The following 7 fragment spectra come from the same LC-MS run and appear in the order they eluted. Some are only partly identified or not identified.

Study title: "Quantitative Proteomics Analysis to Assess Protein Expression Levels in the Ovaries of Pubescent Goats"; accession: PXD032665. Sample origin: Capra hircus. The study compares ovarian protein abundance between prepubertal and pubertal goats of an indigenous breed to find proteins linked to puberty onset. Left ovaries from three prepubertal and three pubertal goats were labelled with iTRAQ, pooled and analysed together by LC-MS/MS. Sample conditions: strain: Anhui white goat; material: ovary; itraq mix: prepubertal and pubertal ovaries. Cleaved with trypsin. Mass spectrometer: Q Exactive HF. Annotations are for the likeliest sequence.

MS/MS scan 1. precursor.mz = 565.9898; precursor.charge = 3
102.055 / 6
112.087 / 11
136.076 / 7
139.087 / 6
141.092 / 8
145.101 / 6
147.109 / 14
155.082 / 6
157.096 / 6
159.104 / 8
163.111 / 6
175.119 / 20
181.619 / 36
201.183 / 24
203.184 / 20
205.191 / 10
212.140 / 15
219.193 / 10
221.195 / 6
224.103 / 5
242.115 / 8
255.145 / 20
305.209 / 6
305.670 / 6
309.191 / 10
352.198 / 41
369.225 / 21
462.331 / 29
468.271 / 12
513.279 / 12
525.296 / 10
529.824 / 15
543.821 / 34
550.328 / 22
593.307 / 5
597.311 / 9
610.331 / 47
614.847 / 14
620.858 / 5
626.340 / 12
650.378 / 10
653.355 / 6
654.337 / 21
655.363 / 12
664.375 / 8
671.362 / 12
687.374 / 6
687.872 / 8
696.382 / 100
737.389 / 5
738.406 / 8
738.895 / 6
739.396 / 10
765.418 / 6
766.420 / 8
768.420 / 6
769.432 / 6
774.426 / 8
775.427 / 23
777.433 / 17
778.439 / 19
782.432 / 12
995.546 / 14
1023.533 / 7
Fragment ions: {"y1": 175.119, "y3": 369.225, "y5": 513.279, "y6": 610.331, "y6²⁺": 305.670, "y8²⁺": 614.847, "b1": 468.271, "b2": 654.337, "b3²⁺": 543.821, "b5²⁺": 620.858, "b6²⁺": 664.375, "y2-NH3": 255.145, "y3-NH3": 352.198, "y6-NH3": 593.307, "b6-H2O²⁺": 655.363, "a2": 626.340, "int PGS-H2O": 224.103, "int PGS": 242.115, "imm. R-NH3": 112.087, "imm. Y": 136.076, "tag ion": 305.209}
Plausible peptides: {"[+304.2054]-YE[+57.0215]K[+304.2054]PGSPPR": 0.90}
Modified residues: an iTRAQ 8-plex tag on the N-terminus, carbamidomethylation on E2 and an iTRAQ 8-plex tag on K3
Chemical formula: C62[13C]14H122N20[15N]2O21
Theoretical neutral mass: 1694.9565 Da
Intensity explained: 36%
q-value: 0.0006
Species: Capra hircus

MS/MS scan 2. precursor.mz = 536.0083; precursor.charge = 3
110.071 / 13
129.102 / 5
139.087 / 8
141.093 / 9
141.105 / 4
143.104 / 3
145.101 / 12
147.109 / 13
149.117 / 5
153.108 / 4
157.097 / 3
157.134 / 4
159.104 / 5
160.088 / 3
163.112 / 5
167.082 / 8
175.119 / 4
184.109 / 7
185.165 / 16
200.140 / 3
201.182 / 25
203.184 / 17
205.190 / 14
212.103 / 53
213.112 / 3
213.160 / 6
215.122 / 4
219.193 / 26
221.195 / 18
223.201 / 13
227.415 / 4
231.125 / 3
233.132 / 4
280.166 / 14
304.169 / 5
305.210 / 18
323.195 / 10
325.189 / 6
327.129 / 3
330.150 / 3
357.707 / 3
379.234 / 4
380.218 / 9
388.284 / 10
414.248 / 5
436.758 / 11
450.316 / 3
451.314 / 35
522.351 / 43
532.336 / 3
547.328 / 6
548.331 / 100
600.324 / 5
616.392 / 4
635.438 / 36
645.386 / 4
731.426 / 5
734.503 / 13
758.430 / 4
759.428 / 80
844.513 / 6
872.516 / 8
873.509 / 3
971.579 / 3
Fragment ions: {"y1": 451.314, "y2": 522.351, "y3": 635.438, "y4": 734.503, "b2": 548.331, "b3": 645.386, "b3²⁺": 323.195, "b4": 759.428, "b4²⁺": 380.218, "b5": 872.516, "b5²⁺": 436.758, "b6": 971.579, "a5": 844.513, "int PN-CO": 184.109, "int IV-CO": 185.165, "int PN": 212.103, "int IV": 213.160, "int DPN": 327.129, "tag ion": 305.210}
Plausible peptides: {"K[+304.2054]DPNIVIAK[+304.2054]": 0.95}
Modified residues: an iTRAQ 8-plex tag on K1 and an iTRAQ 8-plex tag on K9
Chemical formula: C59[13C]14H128N18[15N]2O19
Theoretical neutral mass: 1605.0075 Da
Intensity explained: 58%
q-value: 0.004

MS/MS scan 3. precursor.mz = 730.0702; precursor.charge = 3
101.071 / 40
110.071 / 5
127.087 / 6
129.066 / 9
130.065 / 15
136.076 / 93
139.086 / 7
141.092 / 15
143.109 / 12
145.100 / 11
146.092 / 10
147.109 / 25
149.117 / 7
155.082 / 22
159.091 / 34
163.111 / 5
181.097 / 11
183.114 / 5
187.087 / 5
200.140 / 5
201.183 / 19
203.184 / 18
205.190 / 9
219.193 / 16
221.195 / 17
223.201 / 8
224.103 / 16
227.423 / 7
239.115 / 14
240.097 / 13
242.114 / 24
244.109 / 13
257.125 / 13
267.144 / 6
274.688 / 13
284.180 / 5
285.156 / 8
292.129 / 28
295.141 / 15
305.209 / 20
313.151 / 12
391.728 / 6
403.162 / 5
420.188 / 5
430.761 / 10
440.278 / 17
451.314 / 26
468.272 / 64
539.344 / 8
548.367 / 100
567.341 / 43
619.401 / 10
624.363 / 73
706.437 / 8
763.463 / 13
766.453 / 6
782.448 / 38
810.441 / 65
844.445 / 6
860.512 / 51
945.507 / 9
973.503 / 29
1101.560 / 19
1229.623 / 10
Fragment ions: {"y1": 451.314, "y2": 548.367, "y2²⁺": 274.688, "y3": 619.401, "y4": 706.437, "y5": 763.463, "y6": 860.512, "y6²⁺": 430.761, "b1": 468.272, "b2": 567.341, "b3": 624.363, "b4": 810.441, "b5": 973.503, "b6": 1101.560, "b7": 1229.623, "a1": 440.278, "a2": 539.344, "a4": 782.448, "a5": 945.507, "int PG-CO": 127.087, "int PG": 155.082, "int PGS-H2O": 224.103, "int PGS": 242.114, "int GW": 244.109, "int QQ": 257.125, "int YQ": 292.129, "int PGSA": 313.151, "int YQQ": 420.188, "imm. Q": 101.071, "imm. Y": 136.076, "imm. W": 159.091, "tag ion": 305.209}
Plausible peptides: {"[+304.2054]-YVGWYQQVPGSAPK[+304.2054]": 0.99}
Modified residues: an iTRAQ 8-plex tag on the N-terminus and an iTRAQ 8-plex tag on K14
Chemical formula: C89[13C]14H154N24[15N]2O26
Theoretical neutral mass: 2187.1938 Da
Intensity explained: 74%
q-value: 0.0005
Species: Capra hircus

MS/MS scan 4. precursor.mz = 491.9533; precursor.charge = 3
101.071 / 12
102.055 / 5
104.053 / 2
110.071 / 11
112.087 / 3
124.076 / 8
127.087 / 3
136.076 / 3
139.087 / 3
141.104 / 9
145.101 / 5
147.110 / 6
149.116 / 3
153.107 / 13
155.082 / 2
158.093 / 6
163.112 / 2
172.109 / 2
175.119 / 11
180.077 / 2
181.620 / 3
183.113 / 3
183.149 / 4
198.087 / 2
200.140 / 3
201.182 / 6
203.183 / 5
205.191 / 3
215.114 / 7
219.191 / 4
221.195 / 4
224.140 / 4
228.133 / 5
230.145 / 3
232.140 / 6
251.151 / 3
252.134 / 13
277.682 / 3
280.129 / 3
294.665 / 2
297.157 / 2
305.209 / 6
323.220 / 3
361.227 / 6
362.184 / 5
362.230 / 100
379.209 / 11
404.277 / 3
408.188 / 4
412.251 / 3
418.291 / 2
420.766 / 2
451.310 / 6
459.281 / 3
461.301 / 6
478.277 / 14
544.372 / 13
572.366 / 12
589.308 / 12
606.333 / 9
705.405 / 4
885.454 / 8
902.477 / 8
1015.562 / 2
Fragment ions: {"y1": 175.119, "y2": 232.140, "y3": 379.209, "y4": 478.277, "y5": 606.333, "y6": 705.405, "y8": 902.477, "y9": 1015.562, "b1": 362.230, "b2": 459.281, "b3": 572.366, "y1-NH3": 158.093, "y2-NH3": 215.114, "y3-NH3": 362.184, "y5-NH3": 589.308, "y8-NH3": 885.454, "a3": 544.372, "int QS[-18.0106]-H2O": 180.077, "int QS[-18.0106]": 198.087, "int VQ-CO": 200.140, "int VQ": 228.133, "int QS[-18.0106]V": 297.157, "imm. Q": 101.071, "imm. R-NH3": 112.087, "tag ion": 305.209}
Plausible peptides: {"[+304.2054]-GPLQS[-18.0106]VQVFGR": 0.85, "something unlisted": 0.15}
Modified residues: an iTRAQ 8-plex tag on the N-terminus and dehydration on S5
Chemical formula: C60[13C]7H108N19[15N]O17
Theoretical neutral mass: 1472.8407 Da
Intensity explained: 60%
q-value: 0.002
Species: Capra hircus

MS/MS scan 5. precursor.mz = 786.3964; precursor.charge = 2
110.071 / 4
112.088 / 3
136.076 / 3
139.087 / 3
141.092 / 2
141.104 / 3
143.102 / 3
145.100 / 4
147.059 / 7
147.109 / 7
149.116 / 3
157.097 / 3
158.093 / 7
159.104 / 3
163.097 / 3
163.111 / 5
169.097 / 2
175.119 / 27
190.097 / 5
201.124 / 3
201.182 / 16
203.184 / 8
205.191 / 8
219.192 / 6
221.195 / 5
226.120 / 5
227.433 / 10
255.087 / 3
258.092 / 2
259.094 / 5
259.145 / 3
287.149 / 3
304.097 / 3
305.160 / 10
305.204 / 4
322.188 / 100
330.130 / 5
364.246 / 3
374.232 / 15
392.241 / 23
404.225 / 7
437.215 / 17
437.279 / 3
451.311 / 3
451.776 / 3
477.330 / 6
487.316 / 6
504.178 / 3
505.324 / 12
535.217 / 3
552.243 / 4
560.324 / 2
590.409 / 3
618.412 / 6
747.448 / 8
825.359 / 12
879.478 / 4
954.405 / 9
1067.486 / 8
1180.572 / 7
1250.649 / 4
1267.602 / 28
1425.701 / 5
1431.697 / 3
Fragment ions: {"y1": 175.119, "y2": 322.188, "y3": 437.215, "y4": 552.243, "y6": 825.359, "y7": 954.405, "y8": 1067.486, "y9": 1180.572, "b1": 392.241, "b2": 505.324, "b3": 618.412, "b4": 747.448, "y1-NH3": 158.093, "y2-NH3": 305.160, "y4-NH3": 535.217, "b2-H2O": 487.316, "a1": 364.246, "a2": 477.330, "a3": 590.409, "int EC[+71.0371]": 304.097, "int VDD": 330.130, "int C[+71.0371]VDD": 504.178, "imm. R-NH3": 112.088}
Plausible peptides: {"[+304.2054]-SIIEC[+71.0371]VDDFR": 0.40, "something unlisted": 0.60}

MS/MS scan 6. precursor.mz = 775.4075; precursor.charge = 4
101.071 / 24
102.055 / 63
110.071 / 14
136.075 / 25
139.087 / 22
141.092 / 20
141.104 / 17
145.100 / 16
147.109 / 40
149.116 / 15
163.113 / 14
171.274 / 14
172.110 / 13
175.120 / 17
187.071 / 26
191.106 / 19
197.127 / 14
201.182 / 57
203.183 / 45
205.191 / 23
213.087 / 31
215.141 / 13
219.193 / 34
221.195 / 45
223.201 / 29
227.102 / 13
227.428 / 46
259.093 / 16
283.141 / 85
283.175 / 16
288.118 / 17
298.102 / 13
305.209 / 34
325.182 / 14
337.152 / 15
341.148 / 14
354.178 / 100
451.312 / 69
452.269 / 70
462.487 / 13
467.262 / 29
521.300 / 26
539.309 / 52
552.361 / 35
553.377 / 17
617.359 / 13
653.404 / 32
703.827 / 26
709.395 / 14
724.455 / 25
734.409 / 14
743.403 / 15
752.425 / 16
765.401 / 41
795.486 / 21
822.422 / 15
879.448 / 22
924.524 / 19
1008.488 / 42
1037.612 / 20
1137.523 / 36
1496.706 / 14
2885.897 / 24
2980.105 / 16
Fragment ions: {"y1": 451.312, "y2": 552.361, "y3": 653.404, "y4": 724.455, "y5": 795.486, "y6": 924.524, "y7": 1037.612, "y12²⁺": 752.425, "b1": 452.269, "b2": 539.309, "b4": 765.401, "b5": 822.422, "b6": 879.448, "b7": 1008.488, "b8": 1137.523, "b2-H2O": 521.300, "int TEG": 288.118, "int GAVP": 325.182, "imm. Q": 101.071, "imm. E": 102.055, "tag ion": 305.209}
Plausible peptides: {"[+304.2054]-FSPEGGEETEGAVPGQAILEAATTK[+304.2054] isolated at M+1": 0.99}
Modified residues: an iTRAQ 8-plex tag on the N-terminus and an iTRAQ 8-plex tag on K25
Chemical formula: C121[13C]14H217N33[15N]2O47
Theoretical neutral mass: 3096.6076 Da
Intensity explained: 39%
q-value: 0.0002

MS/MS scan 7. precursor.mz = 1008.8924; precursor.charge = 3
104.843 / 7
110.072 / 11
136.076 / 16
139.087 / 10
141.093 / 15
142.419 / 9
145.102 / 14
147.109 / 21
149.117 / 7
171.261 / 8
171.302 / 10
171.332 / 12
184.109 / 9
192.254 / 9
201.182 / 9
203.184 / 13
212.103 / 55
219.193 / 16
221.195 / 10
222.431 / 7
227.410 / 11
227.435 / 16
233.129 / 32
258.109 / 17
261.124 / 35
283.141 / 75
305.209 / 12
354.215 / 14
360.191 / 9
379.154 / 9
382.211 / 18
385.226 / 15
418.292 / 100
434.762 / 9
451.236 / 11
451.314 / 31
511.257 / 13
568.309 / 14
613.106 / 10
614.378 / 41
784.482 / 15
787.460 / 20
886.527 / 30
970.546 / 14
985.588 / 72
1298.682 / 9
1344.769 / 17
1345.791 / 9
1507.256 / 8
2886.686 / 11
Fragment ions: {"y1": 451.314, "y2": 614.378, "y4": 784.482, "y6": 970.546, "y9": 1298.682, "b1": 418.292, "b5": 787.460, "b6": 886.527, "b7": 985.588, "b10": 1344.769, "int AGE": 258.109, "int PQG": 283.141, "int VPY": 360.191, "int PQGSVV": 568.309, "imm. Y": 136.076, "tag ion": 305.209}
Plausible peptides: {"[+304.2054]-LPQGSVVPYVPNAVEQAGEAVYK[+304.2054] isolated at M+1": 0.85, "something unlisted": 0.15}
Modified residues: an iTRAQ 8-plex tag on the N-terminus and an iTRAQ 8-plex tag on K23
Chemical formula: C124[13C]14H219N33[15N]2O40
Theoretical neutral mass: 3022.6589 Da
Intensity explained: 51%
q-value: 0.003